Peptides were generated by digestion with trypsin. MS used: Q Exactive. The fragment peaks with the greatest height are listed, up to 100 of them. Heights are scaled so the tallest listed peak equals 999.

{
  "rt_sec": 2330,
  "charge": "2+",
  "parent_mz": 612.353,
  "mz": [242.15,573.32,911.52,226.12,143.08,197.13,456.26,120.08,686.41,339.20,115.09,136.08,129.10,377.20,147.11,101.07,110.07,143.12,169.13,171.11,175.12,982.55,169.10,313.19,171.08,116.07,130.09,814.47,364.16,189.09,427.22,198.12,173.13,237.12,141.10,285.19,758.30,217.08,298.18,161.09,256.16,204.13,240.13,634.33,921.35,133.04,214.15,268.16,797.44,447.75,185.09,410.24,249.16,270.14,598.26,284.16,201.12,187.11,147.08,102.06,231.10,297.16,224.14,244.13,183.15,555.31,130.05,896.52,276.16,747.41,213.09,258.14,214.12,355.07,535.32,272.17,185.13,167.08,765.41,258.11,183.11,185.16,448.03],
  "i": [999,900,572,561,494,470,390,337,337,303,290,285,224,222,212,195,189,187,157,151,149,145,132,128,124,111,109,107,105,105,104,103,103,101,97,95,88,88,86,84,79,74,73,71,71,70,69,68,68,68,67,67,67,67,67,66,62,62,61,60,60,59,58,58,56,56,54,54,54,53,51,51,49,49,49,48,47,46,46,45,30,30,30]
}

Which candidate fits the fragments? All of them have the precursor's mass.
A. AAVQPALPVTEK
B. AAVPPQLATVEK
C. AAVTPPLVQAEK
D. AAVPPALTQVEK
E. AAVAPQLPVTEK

AAVAPQLPVTEK, candidate E. b and y ions with a match: 8 for A, 6 for B, 5 for C, 6 for D and 13 for E.

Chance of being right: 99%
Peak assignments:
101.07: immonium Q
102.06: immonium E
115.09: a2
129.10: y1-H2O
130.09: y1-NH3
141.10: int AP-CO
143.08: b2
143.12: int AV-CO
147.11: y1
169.10: int AP
169.13: int PV-CO
171.11: int AV
173.13: int VT-CO
183.11: int VT-H2O
197.13: int PV
198.12: int PQ-CO
201.12: int VT
213.09: int TE-H2O
214.15: a3
224.14: b3-H2O
226.12: int PQ
231.10: int TE
242.15: b3
258.14: y2-H2O
268.16: int VAP
276.16: y2
285.19: a4
297.16: int APQ
298.18: int PVT
313.19: b4
339.20: int PQL
377.20: y3
410.24: b5
427.22: int PVTE
447.75: y8-NH3^2+
456.26: y8^2+
535.32: int PQLPV
555.31: y5-H2O
573.32: y5
686.41: y6
797.44: y7-NH3
814.47: y7
911.52: y8
982.55: y9